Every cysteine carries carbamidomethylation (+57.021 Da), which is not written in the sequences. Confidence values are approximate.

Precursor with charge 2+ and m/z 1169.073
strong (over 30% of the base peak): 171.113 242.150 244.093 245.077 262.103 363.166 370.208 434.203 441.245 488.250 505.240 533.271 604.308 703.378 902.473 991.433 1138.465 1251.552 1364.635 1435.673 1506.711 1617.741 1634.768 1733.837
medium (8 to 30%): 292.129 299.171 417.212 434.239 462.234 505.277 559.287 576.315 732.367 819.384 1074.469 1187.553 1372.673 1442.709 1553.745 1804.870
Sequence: AVAYGAAVQAAILM(+15.99)GDKSENVQD
Est. probability: 99%
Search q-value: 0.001
Source protein: Heat shock 70 kDa protein 1A (HSPA1A, P0DMV8)
Protein's organism: Homo sapiens
Observed mass: 2336.131 Da
Peptide ends: one end was not made by the enzyme
Labelled peaks:
262.10  y2
819.38  y7
991.43  y9
1138.47  y10
1251.55  y11
1364.64  y12
1435.67  y13
1506.71  y14
1634.77  y15
1733.84  y16
1804.87  y17
171.11  b2
242.15  b3
462.23  b5
533.27  b6
604.31  b7
703.38  b8
902.47  b10
244.09  y2-H2O
245.08  y2-NH3
1074.47  y10-CH4SO
1187.55  y11-CH4SO
1442.71  y14-CH4SO
1617.74  y15-NH3
434.24  a5
505.28  a6
576.32  a7
292.13  int(AYG)
299.17  int(AVQ)
363.17  int(AYGA)
370.21  int(AAVQ)

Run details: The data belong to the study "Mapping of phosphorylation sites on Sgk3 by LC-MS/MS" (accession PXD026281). Material from Homo sapiens was analysed. The study maps phosphorylation sites on recombinant human Sgk3 kinase purified from two expression hosts, insect Sf9 cells and human HEK 293T cells, to check stimulation loop, turn motif and hydrophobic motif phosphorylation. Each purified protein was digested with GluC and analysed by LC-MS/MS. Experimental condition: strain: HEK 293T cells (expression host); material: purified recombinant Sgk3 protein; extract: GluC digest. The digest was prepared with Glu-C. The instrument in this experiment was Q Exactive. Fragments with a clear isotope pattern were recalculated as singly charged ions.